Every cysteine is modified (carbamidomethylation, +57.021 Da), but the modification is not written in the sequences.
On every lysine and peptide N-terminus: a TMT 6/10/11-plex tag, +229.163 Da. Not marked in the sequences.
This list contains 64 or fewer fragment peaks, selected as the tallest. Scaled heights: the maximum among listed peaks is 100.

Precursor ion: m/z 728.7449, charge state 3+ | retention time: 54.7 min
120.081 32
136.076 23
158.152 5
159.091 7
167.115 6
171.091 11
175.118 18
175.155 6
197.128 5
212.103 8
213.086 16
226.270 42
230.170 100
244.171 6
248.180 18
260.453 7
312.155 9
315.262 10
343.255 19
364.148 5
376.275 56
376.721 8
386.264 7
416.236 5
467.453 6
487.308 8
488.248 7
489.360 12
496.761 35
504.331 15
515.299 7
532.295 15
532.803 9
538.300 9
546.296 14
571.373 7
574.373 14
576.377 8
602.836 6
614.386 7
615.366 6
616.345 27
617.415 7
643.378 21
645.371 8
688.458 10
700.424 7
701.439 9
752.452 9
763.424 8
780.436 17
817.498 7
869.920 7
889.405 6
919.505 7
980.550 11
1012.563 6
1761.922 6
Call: IWNHPDVLYEALQK
Reliability: 0.99
Competing matches: none in contention
Mods: only the fixed ones
Molecular formula: C97[13C]8H160N22[15N]2O26
Calculated monoisotopic mass: 2183.2145 Da
Intensity explained: 49%
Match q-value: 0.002
Protein match: Helicase ARIP4 (RAD54L2, Q9Y4B4)
Protein positions: 621-634
Fragment assignments: 136.076 -> Y immonium | 159.091 -> W immonium | 230.170 -> cleaved tag | 312.155 -> internal-PDV | 315.262 -> a1 | 343.255 -> b1 | 364.148 -> internal-YEA | 376.275 -> y1 | 487.308 -> y2-NH3 | 488.248 -> b6-NH3²⁺ | 496.761 -> b6²⁺ | 504.331 -> y2 | 546.296 -> b7²⁺ | 602.836 -> b8²⁺ | 617.415 -> y3 | 643.378 -> b3 | 645.371 -> y9-H2O²⁺ | 688.458 -> y4 | 780.436 -> b4 | 817.498 -> y5

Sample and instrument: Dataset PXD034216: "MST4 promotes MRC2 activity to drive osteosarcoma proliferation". The biological source of the sample is Homo sapiens. Sample conditions: strain: SaOS-2; material: osteosarcoma cells; tmt mix: MST4 overexpression and empty vector control, three replicates each. Proteolytic enzyme: trypsin. Spectra were acquired by HCD fragmentation; the instrument was Orbitrap Fusion.